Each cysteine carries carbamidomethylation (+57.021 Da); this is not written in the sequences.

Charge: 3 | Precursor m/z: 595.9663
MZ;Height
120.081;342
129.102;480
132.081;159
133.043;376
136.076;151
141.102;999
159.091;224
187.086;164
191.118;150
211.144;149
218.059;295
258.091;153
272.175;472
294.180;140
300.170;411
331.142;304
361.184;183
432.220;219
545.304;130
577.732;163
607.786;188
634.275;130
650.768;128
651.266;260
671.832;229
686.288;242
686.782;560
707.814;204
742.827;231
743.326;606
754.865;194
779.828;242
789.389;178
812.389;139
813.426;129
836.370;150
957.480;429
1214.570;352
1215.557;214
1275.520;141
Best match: CGLIKPCPANYFAFK
Posterior probability: 99%
PTMs: only the fixed ones
Calculated monoisotopic mass: 1784.8742 Da
Precursor error: +1.6 ppm
Explained intensity: 34%
Bonds covered: 8 of 14
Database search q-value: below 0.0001
Observed mass: 1784.877 Da
Fragment annotation: 129.102 y(1)-H2O; 957.480 y(8); 133.043 a(1); 1214.570 y(10); 120.081 Imm-F; 331.142 b(3); 218.059 b(2); 671.832 y(11)²⁺; 607.786 y(10)²⁺; 789.389 y(6); 136.076 Imm-Y; 294.180 y(2); 813.426 y(14)²⁺

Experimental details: Organism: Homo sapiens. Peptides were generated by digestion with trypsin. Instrument: Orbitrap Exploris 480; fragmentation: HCD.